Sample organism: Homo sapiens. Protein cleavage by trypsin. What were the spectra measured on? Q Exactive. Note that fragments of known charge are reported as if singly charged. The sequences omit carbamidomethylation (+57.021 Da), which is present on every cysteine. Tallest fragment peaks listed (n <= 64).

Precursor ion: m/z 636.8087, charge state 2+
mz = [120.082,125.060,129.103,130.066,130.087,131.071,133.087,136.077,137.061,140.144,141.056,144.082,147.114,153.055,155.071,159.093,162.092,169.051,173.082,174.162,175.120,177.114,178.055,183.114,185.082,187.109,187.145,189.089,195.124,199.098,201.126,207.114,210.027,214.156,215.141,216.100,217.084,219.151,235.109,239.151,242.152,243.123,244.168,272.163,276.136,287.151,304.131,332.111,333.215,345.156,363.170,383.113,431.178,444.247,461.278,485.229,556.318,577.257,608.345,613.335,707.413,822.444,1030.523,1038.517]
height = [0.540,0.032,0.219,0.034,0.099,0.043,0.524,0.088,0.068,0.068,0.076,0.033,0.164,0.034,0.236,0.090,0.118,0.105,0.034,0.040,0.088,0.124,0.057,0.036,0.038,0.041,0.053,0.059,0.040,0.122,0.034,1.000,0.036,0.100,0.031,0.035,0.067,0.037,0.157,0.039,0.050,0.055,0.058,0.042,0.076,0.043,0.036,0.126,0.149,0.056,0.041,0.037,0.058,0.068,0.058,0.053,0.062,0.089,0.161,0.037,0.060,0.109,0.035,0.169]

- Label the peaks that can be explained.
  m/z 147.11: y1 +K
m/z 333.22: y3 +SV
m/z 461.28: y4 +Q
m/z 608.35: y5 +F
m/z 707.41: y6 +V
m/z 822.44: y7 +D
m/z 1038.52: y9 +SE
m/z 235.11: b2 +SF
m/z 129.10: y1-H2O
m/z 130.09: y1-NH3
m/z 444.25: y4-NH3
m/z 304.13: b3-H2O
m/z 207.11: a2
m/z 187.11: int SV
m/z 189.09: int SE-CO
m/z 216.10: int QS
m/z 217.08: int SE
m/z 276.14: int FQ
m/z 332.11: int SED
m/z 345.16: int FQS-H2O
m/z 363.17: int FQS
m/z 431.18: int SEDV
m/z 120.08: Imm-F

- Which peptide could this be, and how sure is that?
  {"SFSEDVFQSVK": "confident"}

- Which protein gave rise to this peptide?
  A-kinase anchor protein 11 (AKAP11, Q9UKA4), residues 18 to 28.

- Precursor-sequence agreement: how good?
  The deviation from the calculated m/z of 636.8090 is -0.4 ppm.

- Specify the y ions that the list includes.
  y1, y3, y4, y5, y6, y7 and y9.

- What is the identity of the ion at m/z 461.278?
  The peak at m/z 461.278 is assigned to y4, which represents the last 4 residues (QSVK), charge 1+.